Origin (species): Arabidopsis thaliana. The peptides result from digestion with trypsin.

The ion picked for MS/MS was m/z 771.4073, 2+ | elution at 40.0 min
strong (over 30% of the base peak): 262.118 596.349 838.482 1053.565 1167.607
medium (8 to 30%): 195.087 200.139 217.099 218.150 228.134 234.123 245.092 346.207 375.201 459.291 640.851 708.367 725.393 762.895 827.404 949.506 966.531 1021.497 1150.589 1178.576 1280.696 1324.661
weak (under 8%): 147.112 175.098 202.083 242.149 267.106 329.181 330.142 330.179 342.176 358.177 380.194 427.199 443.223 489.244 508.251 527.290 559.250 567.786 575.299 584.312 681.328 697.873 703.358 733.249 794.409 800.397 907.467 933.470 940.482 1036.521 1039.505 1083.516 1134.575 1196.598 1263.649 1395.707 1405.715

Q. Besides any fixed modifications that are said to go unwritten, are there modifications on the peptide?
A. No, none.

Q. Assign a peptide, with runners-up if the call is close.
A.
* FNINSQLEHLQAK 0.99

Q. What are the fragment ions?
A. 262.118 [b_2], 1167.607 [y_10], 1053.565 [y_9], 596.349 [y_5], 838.482 [y_7], 1280.696 [y_11], 725.393 [y_6], 1150.589 [y_10-NH3], 218.150 [y_2], 245.092 [b_2-NH3], 459.291 [y_4], 966.531 [y_8], 346.207 [y_3], 375.201 [b_3], 1324.661 [b_11], 640.851 [y_11^2+], 228.134 [internal NI], 200.139 [y_2-H2O], 762.895 [parent-NH3^2+], 949.506 [y_8-NH3], 234.123 [a_2], 708.367 [y_6-NH3], 147.112 [y_1], 1083.516 [b_9], 697.873 [y_12^2+], 329.181 [y_3-NH3], 1196.598 [b_10], 584.312 [y_10^2+], 489.244 [b_4], 443.223 [internal INSQ], 342.176 [internal NIN], 575.299 [y_10-H2O^2+], 267.106 [internal EH], 1395.707 [b_12], 380.194 [internal LEH], 559.250 [b_5-NH3], 358.177 [b_3-NH3], 800.397 [b_7-NH3], 508.251 [internal QLEH], 202.083 [internal NS], 527.290 [y_9^2+], 330.142 [internal NSQ], 242.149 [internal QL]

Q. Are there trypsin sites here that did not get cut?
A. None were missed.

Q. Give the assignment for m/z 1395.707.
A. The ion observed at m/z 1395.707 is b_12. It represents the first 12 residues (FNINSQLEHLQA), charge 1+.

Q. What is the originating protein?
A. Uncharacterized protein At3g23325 (At3g23325, Q9LW64), residues 7 to 19 (other genes whose proteins hold it: 3).

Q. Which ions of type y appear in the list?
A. y1, y2, y3, y4, y5, y6, y7, y8, y9, y10, y11 and y12.